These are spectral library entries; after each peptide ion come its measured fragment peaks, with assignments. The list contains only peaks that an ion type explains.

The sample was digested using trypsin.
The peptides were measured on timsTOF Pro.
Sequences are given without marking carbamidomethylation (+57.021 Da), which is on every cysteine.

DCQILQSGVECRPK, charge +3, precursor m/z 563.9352
1060.510,21 y9
1043.501,28 y9-NH3
932.453,92 y8
845.414,100 y7
698.860,26 y12-H2O 2+
689.342,19 y5
587.312,25 y10 2+
560.299,17 y4
530.761,51 y9 2+
522.250,21 y9-NH3 2+
521.758,18 y9-H2O 2+
517.205,32 b4
423.215,18 y7 2+
404.124,52 b3
386.107,29 b3-H2O
Chance of being right: 99%

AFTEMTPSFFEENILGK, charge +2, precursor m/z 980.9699
1381.689,29 y12
1288.544,6 b11
1280.637,51 y11
971.957,26 prec-H2O 2+
949.491,23 y8
871.908,10 y15 2+
862.911,10 y15-H2O 2+
821.391,11 y14 2+
802.433,24 y7
691.347,17 y12 2+
681.284,100 b6
673.384,16 y6
663.271,97 b6-H2O
640.826,23 y11 2+
580.236,32 b5
544.341,12 y5
479.226,16 PSFF internal
449.198,20 b4
431.185,29 b4-H2O
Chance of being right: 90%

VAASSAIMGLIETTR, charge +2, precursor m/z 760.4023
1191.632,8 y11
1173.626,11 y11-H2O
1104.603,9 y10
1033.565,21 y9
920.480,100 y8
789.437,69 y7
788.392,8 b9
732.419,10 y6
675.360,10 y13 2+
619.344,8 y5
600.326,28 b7
587.811,9 y11-NH3 2+
582.317,10 b7-H2O
506.250,15 y4
488.245,44 y4-H2O
469.232,14 b6-H2O
452.233,12 y8-NH3 2+
398.200,9 b5-H2O
329.177,9 b4
301.187,12 a4
Chance of being right: 99%